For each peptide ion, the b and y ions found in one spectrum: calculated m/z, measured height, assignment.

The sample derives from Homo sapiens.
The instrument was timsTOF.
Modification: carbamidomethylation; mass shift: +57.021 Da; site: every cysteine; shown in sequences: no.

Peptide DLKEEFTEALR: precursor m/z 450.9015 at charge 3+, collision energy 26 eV
x=865.441 y=34 y7
x=863.415 y=21 b7
x=762.367 y=40 b6
x=736.399 y=71 y6
x=615.298 y=65 b5
x=589.330 y=28 y5
x=561.793 y=31 y9++
x=488.283 y=100 y4
x=486.256 y=37 b4
x=432.211 y=28 b7++
x=359.240 y=54 y3
x=288.203 y=55 y2
x=229.118 y=29 b2

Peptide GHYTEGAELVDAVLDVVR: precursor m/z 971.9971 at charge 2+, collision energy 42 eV
x=1172.522 y=56 b11
x=1057.495 y=60 b10
x=985.568 y=20 y9
x=958.427 y=100 b9
x=845.342 y=82 b8
x=716.300 y=26 b7
x=700.435 y=32 y6
x=645.263 y=18 b6
x=601.367 y=14 y5
x=588.241 y=10 b5

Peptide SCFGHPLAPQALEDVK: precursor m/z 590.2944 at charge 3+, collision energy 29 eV
x=1180.657 y=24 y11
x=1166.541 y=29 b11
x=1095.504 y=19 b10
x=970.520 y=17 y9
x=967.445 y=38 b9
x=899.483 y=49 y8
x=870.393 y=71 b8
x=841.422 y=82 y15++
x=802.430 y=81 y7
x=799.356 y=36 b7
x=761.407 y=62 y14++
x=687.872 y=56 y13++
x=686.271 y=45 b6
x=674.372 y=33 y6
x=659.362 y=20 y12++
x=640.316 y=45 b12++
x=603.335 y=42 y5
x=590.832 y=29 y11++
x=589.219 y=17 b5
x=583.774 y=56 b11++
x=548.256 y=41 b10++
x=490.251 y=26 y4
x=485.764 y=31 y9++
x=450.245 y=41 y8++
x=435.700 y=100 b8++
x=400.181 y=66 b7++
x=395.138 y=34 b3
x=361.208 y=35 y3
x=343.639 y=48 b6++
x=246.181 y=51 y2

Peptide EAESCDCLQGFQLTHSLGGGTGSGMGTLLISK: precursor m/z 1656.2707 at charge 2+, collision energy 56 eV
x=1535.810 y=100 y17
x=1335.694 y=53 y15
x=1297.482 y=81 b11
x=1164.629 y=46 y12
x=852.250 y=73 b7

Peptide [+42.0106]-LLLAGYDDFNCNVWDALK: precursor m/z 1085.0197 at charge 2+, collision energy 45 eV
x=1381.620 y=17 y11
x=1324.588 y=18 b11
x=1266.594 y=55 y10
x=1119.525 y=38 y9
x=1050.514 y=38 b9
x=1005.482 y=14 y8
x=903.446 y=28 b8
x=788.419 y=29 b7
x=673.392 y=32 b6
x=632.340 y=28 y5
x=510.329 y=100 b5
x=453.307 y=23 b4
x=446.261 y=35 y4
x=382.270 y=74 b3
x=269.186 y=93 b2

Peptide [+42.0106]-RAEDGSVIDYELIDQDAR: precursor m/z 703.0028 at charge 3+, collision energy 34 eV
x=1390.649 y=10 b12
x=1277.564 y=22 b11
x=1237.570 y=13 y10
x=1148.522 y=20 b10
x=1122.543 y=16 y9
x=985.458 y=26 b9
x=959.479 y=16 y8
x=870.432 y=46 b8
x=830.437 y=100 y7
x=757.348 y=27 b7
x=717.353 y=73 y6
x=658.279 y=45 b6
x=639.286 y=23 b11++
x=604.269 y=96 y5
x=574.765 y=26 b10++
x=561.775 y=13 y9++
x=514.226 y=28 b4
x=493.233 y=32 b9++
x=489.242 y=49 y4
x=435.719 y=34 b8++
x=399.199 y=19 b3
x=359.180 y=44 y6++
x=246.156 y=32 y2

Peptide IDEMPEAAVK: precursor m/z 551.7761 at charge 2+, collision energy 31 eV
x=989.461 y=42 y9
x=956.439 y=4 b9
x=874.434 y=27 y8
x=857.371 y=6 b8
x=786.334 y=5 b7
x=745.391 y=22 y7
x=614.351 y=100 y6
x=517.298 y=6 y5
x=489.201 y=7 b4
x=388.255 y=9 y4
x=358.161 y=27 b3
x=317.218 y=5 y3
x=246.181 y=6 y2
x=229.118 y=7 b2

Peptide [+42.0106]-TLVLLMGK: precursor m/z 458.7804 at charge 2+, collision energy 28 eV
x=773.495 y=29 y7
x=770.448 y=44 b7
x=660.411 y=100 y6
x=561.343 y=85 y5
x=448.259 y=23 y4
x=356.218 y=31 b3
x=335.175 y=22 y3
x=204.134 y=28 y2

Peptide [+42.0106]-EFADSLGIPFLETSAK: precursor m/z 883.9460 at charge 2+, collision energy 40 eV
x=1462.710 y=3 b13
x=1448.763 y=5 y14
x=1377.726 y=2 y13
x=1262.699 y=5 y12
x=1175.667 y=3 y11
x=1062.583 y=24 y10
x=1005.562 y=23 y9
x=892.477 y=100 y8
x=875.415 y=8 b8
x=795.425 y=7 y7
x=762.330 y=38 b7
x=705.309 y=12 b6
x=648.356 y=3 y6
x=592.225 y=22 b5
x=535.272 y=8 y5
x=505.193 y=20 b4
x=406.230 y=8 y4
x=390.166 y=14 b3
x=319.129 y=3 b2
x=305.182 y=9 y3
x=218.150 y=9 y2

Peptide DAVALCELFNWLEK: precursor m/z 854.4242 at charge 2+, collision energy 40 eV
x=1432.693 y=36 b12
x=1422.709 y=37 y11
x=1351.672 y=37 y10
x=1319.609 y=13 b11
x=1238.587 y=54 y9
x=1133.530 y=28 b10
x=1078.557 y=15 y8
x=1019.487 y=52 b9
x=949.514 y=47 y7
x=872.418 y=32 b8
x=836.430 y=64 y6
x=759.334 y=24 b7
x=689.362 y=52 y5
x=630.292 y=57 b6
x=575.319 y=64 y4
x=470.261 y=32 b5
x=389.239 y=53 y3
x=357.177 y=68 b4
x=286.140 y=100 b3
x=276.155 y=57 y2

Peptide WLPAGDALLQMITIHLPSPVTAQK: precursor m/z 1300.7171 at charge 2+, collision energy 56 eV
x=1535.861 y=32 y14
x=1291.737 y=23 y12
x=1196.613 y=20 b11
x=1190.689 y=49 y11
x=1077.605 y=34 y10
x=1065.573 y=46 b10
x=940.546 y=71 y9
x=937.514 y=45 b9
x=827.462 y=100 y8
x=824.430 y=31 b8
x=643.377 y=62 y6
x=447.256 y=58 y4

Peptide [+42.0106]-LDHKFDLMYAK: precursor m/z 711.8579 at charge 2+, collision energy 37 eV
x=1276.603 y=33 b10
x=1205.566 y=51 b9
x=1152.587 y=53 y9
x=1042.503 y=17 b8
x=1015.528 y=49 y8
x=911.462 y=39 b7
x=887.433 y=40 y7
x=798.378 y=21 b6
x=740.365 y=48 y6
x=683.351 y=40 b5
x=625.338 y=29 y5
x=536.283 y=19 b4
x=512.254 y=68 y4
x=408.188 y=39 b3
x=381.213 y=100 y3

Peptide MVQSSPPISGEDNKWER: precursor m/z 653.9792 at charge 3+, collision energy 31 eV
x=1427.691 y=18 y12
x=1330.639 y=27 y11
x=1120.502 y=19 y9
x=1033.470 y=27 y8
x=976.448 y=35 y7
x=914.945 y=19 y16++
x=865.411 y=86 y15++
x=847.406 y=50 y6
x=801.381 y=99 y14++
x=757.865 y=34 y13++
x=732.379 y=62 y5
x=714.349 y=100 y12++
x=665.823 y=64 y11++
x=618.336 y=59 y4
x=617.297 y=64 y10++
x=560.755 y=76 y9++
x=533.239 y=29 b5
x=517.239 y=49 y8++
x=490.241 y=65 y3
x=446.207 y=24 b4
x=359.175 y=34 b3
x=304.162 y=53 y2

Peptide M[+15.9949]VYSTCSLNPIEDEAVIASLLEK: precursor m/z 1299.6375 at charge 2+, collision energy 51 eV
x=1640.874 y=24 y15
x=1526.831 y=31 y14
x=1282.581 y=35 b11
x=1187.652 y=33 y11
x=1072.625 y=36 y10
x=1072.444 y=50 b9
x=958.401 y=33 b8
x=872.545 y=94 y8
x=773.477 y=61 y7
x=758.285 y=45 b6
x=660.393 y=75 y6
x=598.254 y=91 b5
x=589.356 y=65 y5
x=502.324 y=65 y4
x=410.174 y=42 b3
x=389.239 y=38 y3
x=276.155 y=57 y2
x=247.111 y=100 b2